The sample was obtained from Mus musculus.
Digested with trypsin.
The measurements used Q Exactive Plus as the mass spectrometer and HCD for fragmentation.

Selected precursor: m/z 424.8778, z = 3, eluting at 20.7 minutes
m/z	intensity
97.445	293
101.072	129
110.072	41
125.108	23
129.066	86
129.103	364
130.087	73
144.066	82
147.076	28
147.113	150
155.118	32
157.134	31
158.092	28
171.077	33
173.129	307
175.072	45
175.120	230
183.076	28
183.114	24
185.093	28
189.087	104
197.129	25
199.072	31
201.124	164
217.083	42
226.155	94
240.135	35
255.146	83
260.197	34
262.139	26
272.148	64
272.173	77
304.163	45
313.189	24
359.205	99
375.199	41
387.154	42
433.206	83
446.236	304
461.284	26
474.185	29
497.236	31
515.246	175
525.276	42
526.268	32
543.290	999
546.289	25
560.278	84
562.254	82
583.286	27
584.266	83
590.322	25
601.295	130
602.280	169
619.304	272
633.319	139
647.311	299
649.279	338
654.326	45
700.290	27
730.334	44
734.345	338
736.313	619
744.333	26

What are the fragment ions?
{"175.120": "y1+ +R", "272.173": "y2+ +P", "359.205": "y3+ +S", "446.236": "y4+ +S", "543.290": "y5+ +P", "272.148": "y5++", "226.155": "b2+ +KP", "313.189": "b3+ +S", "515.246": "b5+ +SD", "602.280": "b6+ +S", "730.334": "b7+ +Q", "158.092": "y1-NH3+", "255.146": "y2-NH3+", "525.276": "y5-H2O+", "526.268": "y5-NH3+", "654.326": "y6-NH3+", "497.236": "b5-H2O+", "584.266": "b6-H2O+", "387.154": "internal PSSD", "474.185": "internal PSSDS", "101.072": "imm. Q"}

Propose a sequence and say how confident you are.
KPSSDSQPSSPR
Estimated confidence: 99%

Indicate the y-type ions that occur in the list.
y1, y2, y3, y4 and y5.